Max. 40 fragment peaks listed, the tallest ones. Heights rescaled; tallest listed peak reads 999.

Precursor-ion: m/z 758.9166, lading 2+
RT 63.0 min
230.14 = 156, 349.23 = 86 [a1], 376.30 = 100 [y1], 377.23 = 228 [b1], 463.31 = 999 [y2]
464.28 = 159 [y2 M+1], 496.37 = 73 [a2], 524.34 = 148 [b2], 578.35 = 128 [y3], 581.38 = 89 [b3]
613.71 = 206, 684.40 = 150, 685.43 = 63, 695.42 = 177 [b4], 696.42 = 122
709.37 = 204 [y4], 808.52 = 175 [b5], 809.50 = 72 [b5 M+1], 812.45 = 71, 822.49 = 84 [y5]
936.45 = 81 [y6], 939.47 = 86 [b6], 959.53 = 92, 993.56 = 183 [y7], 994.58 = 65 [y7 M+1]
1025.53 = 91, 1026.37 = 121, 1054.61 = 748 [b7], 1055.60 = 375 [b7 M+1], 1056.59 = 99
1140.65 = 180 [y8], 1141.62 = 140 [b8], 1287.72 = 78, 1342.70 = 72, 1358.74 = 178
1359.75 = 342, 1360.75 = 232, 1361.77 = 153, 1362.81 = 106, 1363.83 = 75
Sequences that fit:
1) [+229.1629]-FFGNLMDSK[+229.1629], probability 0.99
Molecular formula: C64[13C]8H111N13[15N]2O18S
Calculated monoisotopic mass: 1515.8161 Da
Error: +1.7 ppm
Intensity explained: 66%
Bonds covered: 8 of 8
Order not fixed by the main ion series: none

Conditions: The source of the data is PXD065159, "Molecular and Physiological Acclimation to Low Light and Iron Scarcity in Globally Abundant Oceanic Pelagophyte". The origin of the sample is Pelagomonas calceolata. Proteins were subjected to digestion with trypsin. Spectra from LTQ Orbitrap Velos, fragmentation method CID. Low-resolution MS/MS; allow 0.5 m/z on fragment masses.